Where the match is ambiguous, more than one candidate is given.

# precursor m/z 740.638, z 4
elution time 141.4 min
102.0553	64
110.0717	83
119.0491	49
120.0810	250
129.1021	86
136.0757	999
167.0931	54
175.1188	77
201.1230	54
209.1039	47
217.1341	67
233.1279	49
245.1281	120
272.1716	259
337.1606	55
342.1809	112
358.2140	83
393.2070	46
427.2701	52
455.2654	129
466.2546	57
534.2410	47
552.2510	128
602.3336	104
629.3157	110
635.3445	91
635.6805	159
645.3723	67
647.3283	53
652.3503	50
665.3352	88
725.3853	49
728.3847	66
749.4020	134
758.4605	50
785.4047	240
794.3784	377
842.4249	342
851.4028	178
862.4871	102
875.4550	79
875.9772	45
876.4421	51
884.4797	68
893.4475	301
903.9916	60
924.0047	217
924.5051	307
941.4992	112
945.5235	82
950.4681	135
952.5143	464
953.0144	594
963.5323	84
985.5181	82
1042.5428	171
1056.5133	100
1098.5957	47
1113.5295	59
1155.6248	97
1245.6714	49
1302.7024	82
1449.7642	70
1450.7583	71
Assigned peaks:
m/z 175.12: y1+ +R
m/z 272.17: y2+ +P
m/z 466.25: y3+ +H[+57.0215]
m/z 629.32: y4+ +Y
m/z 728.38: y5+ +V
m/z 785.40: y6+ +G
m/z 393.21: y6++
m/z 842.42: y7+ +G
m/z 941.50: y8+ +V
m/z 1042.54: y9+ +T
m/z 1155.62: y10+ +L
m/z 1302.70: y11+ +F
m/z 1449.76: y12+ +F
m/z 725.39: y12++
m/z 903.99: y15++ +PFL
m/z 952.51: y16++ +P
m/z 635.34: y16+++
m/z 209.10: b2+ +AH
m/z 337.16: b3+ +Q
m/z 552.25: b5+ +NT
m/z 665.34: b6+ +L
m/z 794.38: b7+ +E
m/z 893.45: b8+ +V
m/z 1056.51: b9+ +Y
m/z 534.24: b5-H2O+
m/z 647.33: b6-H2O+
m/z 201.12: int(TV)
m/z 217.13: int(PF-CO)
m/z 245.13: int(PF)
m/z 342.18: int(PPF)
m/z 358.21: int(PFL)
m/z 455.27: int(PPFL)
m/z 602.33: int(PPFLF)
m/z 652.35: int(PFLFF)
m/z 749.40: int(PPFLFF)
m/z 102.06: immonium E
m/z 110.07: immonium H
m/z 120.08: immonium F
m/z 136.08: immonium Y
m/z 635.68: y16+++ isotope
m/z 953.01: y16++ isotope
m/z 1450.76: y12+ isotope
Proposed peptides: {"AHQNTLEVYPPFLFFLTVGGVYH[+57.0215]PR": 0.90}
Molecular formula: C142H203N35O35; Share of listed intensity explained: 77%; Protein match: Glutathione S-transferase 3, mitochondrial (Mgst3, Q9CPU4); Protein's organism: Mus musculus; Residues the ladder does not order: A1-H2, N4-T5, P11-L13

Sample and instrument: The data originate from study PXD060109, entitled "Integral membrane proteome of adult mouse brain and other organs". Sample organism: Mus musculus. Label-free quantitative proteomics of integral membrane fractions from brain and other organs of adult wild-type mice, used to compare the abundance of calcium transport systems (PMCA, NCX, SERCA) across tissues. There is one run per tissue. Experimental condition: genotype: wild type; material: heart; extract: integral membrane fraction (carbonate-extracted); time: adult. The proteins had been digested by trypsin.